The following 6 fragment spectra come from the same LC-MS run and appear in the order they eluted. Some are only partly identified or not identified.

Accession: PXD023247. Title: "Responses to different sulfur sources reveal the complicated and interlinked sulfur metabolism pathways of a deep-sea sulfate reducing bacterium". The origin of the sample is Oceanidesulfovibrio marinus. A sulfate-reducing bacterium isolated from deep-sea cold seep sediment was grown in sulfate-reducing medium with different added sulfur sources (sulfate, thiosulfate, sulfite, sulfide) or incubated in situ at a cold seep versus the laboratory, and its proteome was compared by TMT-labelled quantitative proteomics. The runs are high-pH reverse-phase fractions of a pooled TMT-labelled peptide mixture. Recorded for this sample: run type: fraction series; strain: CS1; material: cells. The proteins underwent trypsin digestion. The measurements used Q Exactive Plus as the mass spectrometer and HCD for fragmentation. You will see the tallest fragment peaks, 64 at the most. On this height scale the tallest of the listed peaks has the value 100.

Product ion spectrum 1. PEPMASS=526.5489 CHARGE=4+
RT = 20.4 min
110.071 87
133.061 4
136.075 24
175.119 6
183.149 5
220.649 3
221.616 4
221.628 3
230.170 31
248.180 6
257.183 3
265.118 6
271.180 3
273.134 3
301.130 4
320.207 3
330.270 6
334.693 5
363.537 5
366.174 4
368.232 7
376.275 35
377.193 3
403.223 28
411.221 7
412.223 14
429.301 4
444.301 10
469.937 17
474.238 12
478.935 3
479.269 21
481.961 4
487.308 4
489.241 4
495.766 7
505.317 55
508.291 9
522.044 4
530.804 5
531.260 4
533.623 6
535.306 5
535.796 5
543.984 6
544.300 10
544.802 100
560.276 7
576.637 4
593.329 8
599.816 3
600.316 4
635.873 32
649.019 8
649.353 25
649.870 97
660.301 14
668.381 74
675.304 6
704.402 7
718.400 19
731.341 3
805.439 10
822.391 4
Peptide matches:
1. [TMT6plex]-EDGEAK[TMT6plex]PLHYEK[TMT6plex], 99%
Formula: C86[13C]12H154N19[15N]3O28
Marked peaks:
| m/z | ion |
|---|---|
| 544.802 | b6++ |
| 649.870 | b8++ |
| 110.071 | imm H |
| 668.381 | y3 |
| 505.317 | y2 |
| 376.275 | y1 |
| 230.170 | tag ion |
| 403.223 | y4++ |
| 136.075 | imm Y |
| 479.269 | b9+++ |
| 718.400 | b9++ |
| 660.301 | b4 |
| 474.238 | b2 |
| 805.439 | y4 |
| 508.291 | y6++ |
| 593.329 | b7++ |
| 533.623 | b10+++ |
| 543.984 | y10+++ |
| 535.796 | b6-H2O++ |
| 334.693 | y3++ |
| 576.637 | b11+++ |
| 522.044 | p-H2O++++ |
| 301.130 | internal HY |
| 531.260 | b3 |
| 481.961 | y8+++ |
| 429.301 | internal AK[TMT6plex] |
| 487.308 | y2-H2O |
| 273.134 | internal HY-CO |
| 731.341 | b5 |

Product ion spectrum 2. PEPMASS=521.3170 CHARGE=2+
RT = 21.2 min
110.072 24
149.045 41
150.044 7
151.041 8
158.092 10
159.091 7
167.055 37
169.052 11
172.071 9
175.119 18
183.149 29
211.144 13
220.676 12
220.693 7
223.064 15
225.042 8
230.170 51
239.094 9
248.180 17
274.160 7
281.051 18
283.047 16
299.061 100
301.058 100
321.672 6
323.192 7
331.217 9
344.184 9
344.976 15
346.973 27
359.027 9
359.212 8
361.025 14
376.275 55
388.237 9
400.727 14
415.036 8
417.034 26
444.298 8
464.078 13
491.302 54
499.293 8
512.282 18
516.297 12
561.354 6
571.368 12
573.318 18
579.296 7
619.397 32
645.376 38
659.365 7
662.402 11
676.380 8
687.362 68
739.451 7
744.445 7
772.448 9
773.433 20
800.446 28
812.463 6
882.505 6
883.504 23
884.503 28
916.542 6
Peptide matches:
1. [TMT6plex]-EVLPAAGR, 90%
Formula: C43[13C]4H81N12[15N]O13
Marked peaks:
| m/z | ion |
|---|---|
| 230.170 | tag ion |
| 175.119 | y1 |
| 571.368 | b3 |
| 158.092 | y1-NH3 |
| 331.217 | a1 |
| 359.212 | b1 |
| 739.451 | b5 |

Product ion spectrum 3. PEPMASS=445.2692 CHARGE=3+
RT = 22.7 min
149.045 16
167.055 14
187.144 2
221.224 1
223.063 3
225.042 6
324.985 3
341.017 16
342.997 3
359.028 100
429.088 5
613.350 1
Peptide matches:
1. [TMT6plex]-TPQGVVM[Oxidation]K[TMT6plex], 60%
2. none of these, 40%
Marked peaks:
| m/z | ion |
|---|---|
| 613.350 | b4 |

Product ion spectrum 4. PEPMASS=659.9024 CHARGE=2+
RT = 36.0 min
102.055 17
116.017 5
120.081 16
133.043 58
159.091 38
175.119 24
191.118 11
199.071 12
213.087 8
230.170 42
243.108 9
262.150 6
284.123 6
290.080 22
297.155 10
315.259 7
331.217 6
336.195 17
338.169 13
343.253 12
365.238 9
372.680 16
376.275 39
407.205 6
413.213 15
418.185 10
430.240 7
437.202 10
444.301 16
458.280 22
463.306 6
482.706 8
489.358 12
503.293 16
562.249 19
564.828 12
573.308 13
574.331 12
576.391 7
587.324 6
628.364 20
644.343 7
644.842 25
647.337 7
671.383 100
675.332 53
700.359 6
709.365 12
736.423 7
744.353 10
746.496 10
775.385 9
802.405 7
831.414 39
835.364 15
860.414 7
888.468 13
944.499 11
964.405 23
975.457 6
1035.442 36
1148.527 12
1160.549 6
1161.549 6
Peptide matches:
1. [TMT6plex]-LDDAVLSK[TMT6plex], 90%
Formula: C53[13C]8H105N11[15N]2O18 | Protein match: C-terminal binding protein (DQK91_15295, A0A6P1ZD28)
Marked peaks:
| m/z | ion |
|---|---|
| 230.170 | tag ion |
| 376.275 | y1 |
| 458.280 | b2 |
| 573.308 | b3 |
| 343.253 | b1 |
| 746.496 | y5 |
| 365.238 | y5-NH3++ |
| 644.343 | b4 |
| 576.391 | y3 |
| 315.259 | a1 |
| 463.306 | y2 |

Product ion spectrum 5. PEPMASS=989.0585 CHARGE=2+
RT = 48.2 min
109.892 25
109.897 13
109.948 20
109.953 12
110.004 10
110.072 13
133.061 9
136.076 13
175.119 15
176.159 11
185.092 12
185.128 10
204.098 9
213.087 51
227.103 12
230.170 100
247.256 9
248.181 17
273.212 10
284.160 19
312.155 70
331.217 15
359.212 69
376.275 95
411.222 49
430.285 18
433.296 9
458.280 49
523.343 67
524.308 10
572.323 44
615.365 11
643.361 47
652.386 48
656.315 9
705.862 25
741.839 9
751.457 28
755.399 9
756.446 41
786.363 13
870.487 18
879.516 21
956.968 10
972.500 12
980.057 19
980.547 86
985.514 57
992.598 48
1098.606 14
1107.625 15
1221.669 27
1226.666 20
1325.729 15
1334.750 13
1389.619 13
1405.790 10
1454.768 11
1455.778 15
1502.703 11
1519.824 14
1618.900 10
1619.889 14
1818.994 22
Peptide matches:
1. [TMT6plex]-EVNALNDLQVEFK[TMT6plex], 99%
Formula: C83[13C]8H147N19[15N]2O27 | Protein match: NADPH-dependent glutamate synthase (gltA, A0ABX6NG49)
Marked peaks:
| m/z | ion |
|---|---|
| 230.170 | tag ion |
| 376.275 | y1 |
| 980.547 | p-NH3++ |
| 359.212 | b1 |
| 523.343 | y2 |
| 985.514 | b7 |
| 458.280 | b2 |
| 652.386 | y3 |
| 992.598 | y6 |
| 643.361 | b4 |
| 572.323 | b3 |
| 756.446 | b5 |
| 751.457 | y4 |
| 1221.669 | y8 |
| 879.516 | y5 |
| 1226.666 | b9 |
| 980.057 | p-H2O++ |
| 430.285 | a2 |
| 870.487 | b6 |
| 331.217 | a1 |
| 1107.625 | y7 |
| 1325.729 | b10 |
| 1455.778 | b11 iso1 |
| 1519.824 | y11 |
| 1098.606 | b8 |
| 1619.889 | y12 iso1 |
| 1334.750 | y9 |
| 615.365 | a4 |
| 1454.768 | b11 |
| 1405.790 | y10 |
| 1618.900 | y12 |
| 185.128 | internal AL |

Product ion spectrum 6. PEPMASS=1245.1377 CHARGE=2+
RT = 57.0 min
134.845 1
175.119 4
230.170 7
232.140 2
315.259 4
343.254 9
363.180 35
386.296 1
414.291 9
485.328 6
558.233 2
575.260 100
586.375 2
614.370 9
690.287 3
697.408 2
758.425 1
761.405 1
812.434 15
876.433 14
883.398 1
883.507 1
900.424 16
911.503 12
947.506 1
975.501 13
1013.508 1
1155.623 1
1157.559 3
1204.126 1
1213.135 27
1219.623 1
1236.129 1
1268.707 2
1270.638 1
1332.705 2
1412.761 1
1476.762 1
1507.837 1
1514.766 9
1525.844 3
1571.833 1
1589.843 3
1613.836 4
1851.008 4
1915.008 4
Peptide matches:
1. [TMT6plex]-LAAEM[Oxidation]DVPFLGSIPIDPDMGR, 99%
Formula: C107[13C]4H178N25[15N]O34S2 | Protein match: Iron-sulfur cluster carrier protein (DQK91_17290, A0A6P1ZEL3)
Marked peaks:
| m/z | ion |
|---|---|
| 575.260 | y5 |
| 363.180 | y3 |
| 1213.135 | p-CH4SO++ |
| 900.424 | y8 |
| 812.434 | b6-CH4SO |
| 876.433 | b6 |
| 975.501 | b7 |
| 911.503 | b7-CH4SO |
| 343.254 | b1 |
| 1514.766 | y14 |
| 614.370 | b4 |
| 414.291 | b2 |
| 230.170 | tag ion |
| 485.328 | b3 |
| 1851.008 | b16-CH4SO |
| 1613.836 | y15 |
| 315.259 | a1 |
| 1915.008 | b16 |
| 175.119 | y1 |
| 1157.559 | y11 |
| 1525.844 | b13-CH4SO |
| 1589.843 | b13 |
| 690.287 | y6 |
| 1332.705 | b10 |
| 232.140 | y2 |
| 586.375 | a4 |
| 1268.707 | b10-CH4SO |
| 697.408 | b5-CH4SO |
| 558.233 | y5-NH3 |
| 761.405 | b5 |
| 1571.833 | b13-H2O |
| 1412.761 | b12-CH4SO |
| 1219.623 | b9 |
| 1236.129 | p-H2O++ |
| 947.506 | a7 |
| 1013.508 | y9 |
| 1476.762 | b12 |
| 1155.623 | b9-CH4SO |
| 883.398 | y8-NH3 |
| 1270.638 | y12 |
| 386.296 | a2 |